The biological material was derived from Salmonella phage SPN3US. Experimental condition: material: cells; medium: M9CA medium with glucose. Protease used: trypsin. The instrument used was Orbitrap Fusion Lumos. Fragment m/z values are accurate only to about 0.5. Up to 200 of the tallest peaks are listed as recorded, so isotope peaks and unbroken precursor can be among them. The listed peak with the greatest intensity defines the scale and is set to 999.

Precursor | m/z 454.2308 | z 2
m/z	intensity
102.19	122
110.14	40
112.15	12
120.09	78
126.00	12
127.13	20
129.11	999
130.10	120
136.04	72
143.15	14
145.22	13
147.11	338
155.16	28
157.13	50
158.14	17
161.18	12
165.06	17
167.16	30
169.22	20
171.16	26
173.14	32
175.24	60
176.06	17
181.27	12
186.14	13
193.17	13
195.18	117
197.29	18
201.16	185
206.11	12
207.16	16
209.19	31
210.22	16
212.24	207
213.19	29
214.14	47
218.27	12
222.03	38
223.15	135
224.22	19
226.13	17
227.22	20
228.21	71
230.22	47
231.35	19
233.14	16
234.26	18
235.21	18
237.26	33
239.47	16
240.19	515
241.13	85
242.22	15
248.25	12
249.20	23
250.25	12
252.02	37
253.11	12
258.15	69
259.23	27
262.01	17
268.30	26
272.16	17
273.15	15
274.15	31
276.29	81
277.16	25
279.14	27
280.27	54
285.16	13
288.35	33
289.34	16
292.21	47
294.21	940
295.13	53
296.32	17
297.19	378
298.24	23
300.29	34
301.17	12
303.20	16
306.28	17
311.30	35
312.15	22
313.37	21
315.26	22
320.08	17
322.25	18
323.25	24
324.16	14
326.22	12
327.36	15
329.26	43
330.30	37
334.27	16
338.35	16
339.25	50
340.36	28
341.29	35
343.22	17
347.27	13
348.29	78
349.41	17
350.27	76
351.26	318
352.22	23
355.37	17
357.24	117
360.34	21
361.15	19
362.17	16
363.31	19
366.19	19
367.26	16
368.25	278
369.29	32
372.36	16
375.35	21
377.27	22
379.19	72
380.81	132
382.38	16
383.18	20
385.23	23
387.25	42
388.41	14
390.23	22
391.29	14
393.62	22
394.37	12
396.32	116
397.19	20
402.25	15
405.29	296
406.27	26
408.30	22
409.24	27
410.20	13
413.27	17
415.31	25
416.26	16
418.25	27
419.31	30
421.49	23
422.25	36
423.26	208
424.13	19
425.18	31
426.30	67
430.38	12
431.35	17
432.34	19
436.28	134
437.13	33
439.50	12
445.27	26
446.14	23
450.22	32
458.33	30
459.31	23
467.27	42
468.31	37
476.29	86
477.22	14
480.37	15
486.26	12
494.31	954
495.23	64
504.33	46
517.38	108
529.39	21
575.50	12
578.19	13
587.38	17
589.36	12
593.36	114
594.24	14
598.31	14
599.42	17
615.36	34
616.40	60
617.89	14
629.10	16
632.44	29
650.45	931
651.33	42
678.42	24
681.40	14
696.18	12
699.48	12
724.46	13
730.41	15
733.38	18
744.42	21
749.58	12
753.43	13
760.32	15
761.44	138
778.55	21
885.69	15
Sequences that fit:
* EQGVAEFK | very strong
Modifications: none
Precursor error: +2.6 ppm
Measured neutral mass: 906.447 Da
Order taken from the database: E1-Q2
Annotated peaks:
| m/z | ion |
|---|---|
| 147.11 | y1 |
| 294.21 | y2 |
| 423.26 | y3 |
| 494.31 | y4 |
| 593.36 | y5 |
| 650.45 | y6 |
| 258.15 | b2 |
| 315.26 | b3 |
| 129.11 | y1-H2O |
| 276.29 | y2-H2O |
| 405.29 | y3-H2O |
| 476.29 | y4-H2O |
| 380.81 | y7-H2O++ |
| 240.19 | b2-H2O |
| 467.27 | b5-H2O |
| 102.19 | a1 |
| 230.22 | a2 |
| 297.19 | b3-H2O or y5++ |
| 761.44 | b7 or y7-NH3 |
| 120.09 | F immonium |
| 424.13 | y3 13C |
| 477.22 | y4-H2O 13C |
| 495.23 | y4 13C |
| 594.24 | y5 13C |
| 651.33 | y6 13C |